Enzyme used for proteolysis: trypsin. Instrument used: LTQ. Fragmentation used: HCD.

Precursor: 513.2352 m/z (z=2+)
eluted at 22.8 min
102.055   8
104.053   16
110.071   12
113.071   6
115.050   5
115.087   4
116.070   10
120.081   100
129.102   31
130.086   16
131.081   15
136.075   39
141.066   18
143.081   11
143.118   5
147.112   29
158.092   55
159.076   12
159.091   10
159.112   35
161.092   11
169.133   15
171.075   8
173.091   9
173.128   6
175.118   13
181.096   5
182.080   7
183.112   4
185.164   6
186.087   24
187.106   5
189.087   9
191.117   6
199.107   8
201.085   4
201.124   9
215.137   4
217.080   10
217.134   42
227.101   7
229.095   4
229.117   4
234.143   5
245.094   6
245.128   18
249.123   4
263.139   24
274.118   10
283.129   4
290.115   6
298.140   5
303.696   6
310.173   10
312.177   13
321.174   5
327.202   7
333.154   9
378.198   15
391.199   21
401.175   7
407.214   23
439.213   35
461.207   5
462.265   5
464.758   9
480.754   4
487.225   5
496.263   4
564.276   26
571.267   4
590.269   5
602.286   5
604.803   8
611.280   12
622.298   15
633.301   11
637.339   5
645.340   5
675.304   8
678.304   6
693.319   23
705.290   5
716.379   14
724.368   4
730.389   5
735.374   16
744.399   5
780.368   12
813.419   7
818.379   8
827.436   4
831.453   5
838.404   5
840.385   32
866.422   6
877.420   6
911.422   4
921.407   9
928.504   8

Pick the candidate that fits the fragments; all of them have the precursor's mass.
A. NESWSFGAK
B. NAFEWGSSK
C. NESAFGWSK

NAFEWGSSK, labeled B.

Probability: 0.90
Peaks accounted for:
mz,ion
102.055,E immonium
120.081,F immonium
129.102,y1-H2O
130.086,y1-NH3
147.112,y1
158.092,a2
159.091,W immonium
186.087,b2
234.143,y2
321.174,y3
333.154,b3
378.198,y4
564.276,y5
675.304,y6-H2O
693.319,y6
705.290,b6
840.385,y7
911.422,y8